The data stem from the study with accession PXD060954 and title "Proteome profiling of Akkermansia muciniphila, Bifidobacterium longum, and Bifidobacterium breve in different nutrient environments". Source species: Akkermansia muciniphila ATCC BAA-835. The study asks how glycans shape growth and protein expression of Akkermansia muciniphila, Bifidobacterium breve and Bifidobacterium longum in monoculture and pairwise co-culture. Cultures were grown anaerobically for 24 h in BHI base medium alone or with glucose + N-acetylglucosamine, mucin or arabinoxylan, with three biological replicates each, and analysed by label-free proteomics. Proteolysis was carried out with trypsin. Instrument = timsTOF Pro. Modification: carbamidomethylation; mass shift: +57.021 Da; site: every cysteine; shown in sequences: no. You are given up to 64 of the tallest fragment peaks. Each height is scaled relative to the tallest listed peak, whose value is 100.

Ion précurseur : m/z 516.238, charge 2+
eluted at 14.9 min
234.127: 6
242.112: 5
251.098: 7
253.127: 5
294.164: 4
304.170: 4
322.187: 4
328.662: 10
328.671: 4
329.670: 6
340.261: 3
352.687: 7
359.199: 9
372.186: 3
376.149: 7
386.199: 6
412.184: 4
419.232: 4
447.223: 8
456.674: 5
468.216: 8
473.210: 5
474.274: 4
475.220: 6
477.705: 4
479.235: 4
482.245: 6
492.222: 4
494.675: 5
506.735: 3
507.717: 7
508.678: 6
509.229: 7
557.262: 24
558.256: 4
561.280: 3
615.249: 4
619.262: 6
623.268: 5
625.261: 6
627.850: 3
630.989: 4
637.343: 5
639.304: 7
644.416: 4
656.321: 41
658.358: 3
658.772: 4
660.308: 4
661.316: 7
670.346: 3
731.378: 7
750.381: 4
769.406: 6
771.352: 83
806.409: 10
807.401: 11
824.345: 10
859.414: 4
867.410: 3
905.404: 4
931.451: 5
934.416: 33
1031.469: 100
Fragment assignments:
  557.262 y4
  656.321 y5
  328.671 y5++
  771.352 y6
  934.416 y7
  376.149 b3
  475.220 b4
  294.164 y2-H2O
  639.304 y5-NH3
  447.223 a4
  507.717 precursor-NH3++
  1031.469 precursor
Assignment: PYDVMNHR
P(correct): 0.95
Lower-ranked matches: none close
Modifications: none
Formula: C44H66N14O13S
Cleavages seen: 4 of 7
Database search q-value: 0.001
Protein match: DUF1015 domain-containing protein (Amuc_0704, B2UQ06)
Location: 24-31
Precursor neutral mass: 1030.461 Da